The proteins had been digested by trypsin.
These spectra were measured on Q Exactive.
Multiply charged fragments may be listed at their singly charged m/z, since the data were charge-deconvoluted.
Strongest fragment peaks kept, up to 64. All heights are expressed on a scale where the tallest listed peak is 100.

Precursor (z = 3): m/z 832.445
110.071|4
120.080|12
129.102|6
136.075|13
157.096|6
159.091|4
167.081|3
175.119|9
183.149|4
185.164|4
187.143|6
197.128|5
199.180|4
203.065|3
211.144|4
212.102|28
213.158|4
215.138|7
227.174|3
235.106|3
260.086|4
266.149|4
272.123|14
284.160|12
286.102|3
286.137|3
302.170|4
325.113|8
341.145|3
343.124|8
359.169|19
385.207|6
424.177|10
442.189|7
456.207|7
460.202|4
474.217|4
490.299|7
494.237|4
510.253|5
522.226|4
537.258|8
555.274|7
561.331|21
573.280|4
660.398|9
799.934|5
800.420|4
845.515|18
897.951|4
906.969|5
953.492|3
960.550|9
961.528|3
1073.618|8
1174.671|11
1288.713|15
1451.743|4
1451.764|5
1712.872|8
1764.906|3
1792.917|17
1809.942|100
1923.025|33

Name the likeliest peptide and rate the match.
VGDSTILPNFYNTLDK[Carbamidomethyl]VATTLR [high]

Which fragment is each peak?
imm F 120.080, a2+ 129.102, imm Y 136.075, b2+ 157.096, y1+ 175.119, internal LP-CO 183.149, internal TI-CO 187.143, internal TI-H2O 197.128, internal IL-CO 199.180, internal DS 203.065, internal LP 211.144, internal PN 212.102, internal TI 215.138, internal IL 227.174, internal GDS 260.086, b3+ 272.123, internal STI-H2O 284.160, internal STI 302.170, b4-H2O+ 341.145, internal PNF 359.169, b5-H2O+ 442.189, b5+ 460.202, y4+ 490.299, b6-H2O+ 555.274, y5+ 561.331, b6+ 573.280, y6+ 660.398, y13++ 799.934, y7+ 845.515, y16-NH3++ 953.492, y8+ 960.550, y9+ 1073.618, y10+ 1174.671, y11+ 1288.713, y12+ 1451.764, y14+ 1712.872, y15-NH3+ 1792.917, y15+ 1809.942, y16+ 1923.025

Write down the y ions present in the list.
y1, y4, y5, y6, y7, y8, y9, y10, y11, y12, y13, y14, y15 and y16.

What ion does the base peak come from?
Assignment for m/z 1809.942: y15+, i.e. the last 15 residues (PNFYNTLDKVATTLR), charge 1+.